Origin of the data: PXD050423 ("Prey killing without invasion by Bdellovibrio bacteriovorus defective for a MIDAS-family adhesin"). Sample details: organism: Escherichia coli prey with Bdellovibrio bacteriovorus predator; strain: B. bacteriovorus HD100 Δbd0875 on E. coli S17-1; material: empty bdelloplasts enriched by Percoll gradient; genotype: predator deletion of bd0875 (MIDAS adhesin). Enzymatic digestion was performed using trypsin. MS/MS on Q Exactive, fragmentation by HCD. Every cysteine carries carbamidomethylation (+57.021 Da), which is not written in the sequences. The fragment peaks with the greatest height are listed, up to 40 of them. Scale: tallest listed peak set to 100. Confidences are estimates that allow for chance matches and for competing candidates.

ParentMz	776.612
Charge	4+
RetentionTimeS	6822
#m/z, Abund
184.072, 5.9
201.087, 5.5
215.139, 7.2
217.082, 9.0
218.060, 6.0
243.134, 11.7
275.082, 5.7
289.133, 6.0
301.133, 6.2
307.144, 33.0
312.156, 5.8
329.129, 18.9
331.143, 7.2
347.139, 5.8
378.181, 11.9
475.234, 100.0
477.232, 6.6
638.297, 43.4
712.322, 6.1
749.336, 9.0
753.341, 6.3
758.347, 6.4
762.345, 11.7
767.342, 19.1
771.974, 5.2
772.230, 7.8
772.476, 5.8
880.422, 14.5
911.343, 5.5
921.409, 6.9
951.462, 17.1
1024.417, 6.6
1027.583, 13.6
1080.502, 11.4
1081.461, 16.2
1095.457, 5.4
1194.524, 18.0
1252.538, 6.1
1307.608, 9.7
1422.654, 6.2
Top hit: VAYDTAHYCLLDTLGCGLEALEYPACK [confident]
Monoisotopic mass: 3102.4137 Da | Share of listed intensity explained: 79% | Bond coverage: 13 of 26 | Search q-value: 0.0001
Ions assigned: 307.14 is y2 +CK; 378.18 is y3 +A; 475.23 is y4 +P; 638.30 is y5 +Y; 767.34 is y6 +E; 880.42 is y7 +L; 951.46 is y8 +A; 1080.50 is y9 +E; 758.35 is b7; 921.41 is b8 +Y; 1194.52 is b10 +CL; 1307.61 is b11 +L; 762.35 is b13^2 +DT; 289.13 is y2-H2O; 749.34 is y6-H2O; 753.34 is b13-H2O^2; 201.09 is int EA; 215.14 is int TL; 217.08 is int DT; 218.06 is int GC; 243.13 is int LE; 275.08 is int GCG; 329.13 is int PAC; 331.14 is int LGC; 477.23 is int ALEY